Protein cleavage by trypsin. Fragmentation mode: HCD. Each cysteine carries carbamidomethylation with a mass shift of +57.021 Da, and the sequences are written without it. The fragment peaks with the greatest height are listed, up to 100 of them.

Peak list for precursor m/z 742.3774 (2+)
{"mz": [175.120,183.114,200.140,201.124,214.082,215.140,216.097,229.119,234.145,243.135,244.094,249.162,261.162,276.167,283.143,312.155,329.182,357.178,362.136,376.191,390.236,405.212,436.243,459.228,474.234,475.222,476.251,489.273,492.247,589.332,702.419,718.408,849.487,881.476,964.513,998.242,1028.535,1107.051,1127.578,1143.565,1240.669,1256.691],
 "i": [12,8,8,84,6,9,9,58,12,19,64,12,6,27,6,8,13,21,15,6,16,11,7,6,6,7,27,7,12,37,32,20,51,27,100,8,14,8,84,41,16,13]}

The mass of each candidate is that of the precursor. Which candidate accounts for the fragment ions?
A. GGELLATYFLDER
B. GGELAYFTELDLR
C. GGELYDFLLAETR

Choice C, GGELYDFLLAETR. In terms of matched b and y ions, the counts are 5 for A, 5 for B and 12 for C.

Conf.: almost certain
Labelled peaks: 964.51 [y8]; 1127.58 [y9]; 244.09 [b3]; 849.49 [y7]; 589.33 [y5]; 702.42 [y6]; 276.17 [y2]; 476.25 [y4]; 357.18 [b4]; 243.14 [internal EL]; 1240.67 [y10]; 329.18 [a4]; 175.12 [y1]; 405.21 [y3]; 215.14 [internal EL-CO]; 216.10 [a3]; 489.27 [internal DFLL]; 261.16 [internal FL]; 376.19 [internal DFL]